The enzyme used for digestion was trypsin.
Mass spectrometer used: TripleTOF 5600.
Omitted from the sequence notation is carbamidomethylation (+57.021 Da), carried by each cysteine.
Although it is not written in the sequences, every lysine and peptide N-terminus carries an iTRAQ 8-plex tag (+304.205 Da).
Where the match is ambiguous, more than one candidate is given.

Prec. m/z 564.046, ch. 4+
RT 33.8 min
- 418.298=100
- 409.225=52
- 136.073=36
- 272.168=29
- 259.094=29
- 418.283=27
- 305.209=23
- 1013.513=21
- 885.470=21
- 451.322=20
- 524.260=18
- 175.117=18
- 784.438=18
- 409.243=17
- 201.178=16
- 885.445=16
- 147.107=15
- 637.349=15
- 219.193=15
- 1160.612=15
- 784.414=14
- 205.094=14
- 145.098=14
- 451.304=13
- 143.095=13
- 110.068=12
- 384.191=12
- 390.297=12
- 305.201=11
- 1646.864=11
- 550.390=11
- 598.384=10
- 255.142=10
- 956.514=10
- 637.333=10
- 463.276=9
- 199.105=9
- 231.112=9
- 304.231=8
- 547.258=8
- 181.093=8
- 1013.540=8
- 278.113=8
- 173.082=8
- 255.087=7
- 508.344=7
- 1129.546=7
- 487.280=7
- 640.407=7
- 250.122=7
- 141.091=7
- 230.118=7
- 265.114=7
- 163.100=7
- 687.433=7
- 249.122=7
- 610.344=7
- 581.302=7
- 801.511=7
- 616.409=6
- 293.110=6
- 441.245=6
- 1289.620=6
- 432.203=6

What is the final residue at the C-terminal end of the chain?
The residue is arginine (R).

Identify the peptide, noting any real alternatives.
IPTANYEFGATFIDHPR
Confidence in the match: 99%
Lower-ranked matches: none

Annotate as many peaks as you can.
175.117 (y1), 272.168 (y2), 409.225 (y3), 524.260 (y4), 637.349 (y5), 784.414 (y6), 885.470 (y7), 1013.513 (y9), 1289.620 (y11), 418.298 (b1), 616.409 (b3), 687.433 (b4), 255.142 (y2-NH3), 384.191 (y6-NH3^2), 598.384 (b3-H2O), 784.438 (b5-NH3), 390.297 (a1), 231.112 (TF-H2O internal), 249.122 (TF internal), 278.113 (NY internal), 136.073 (Imm-Y)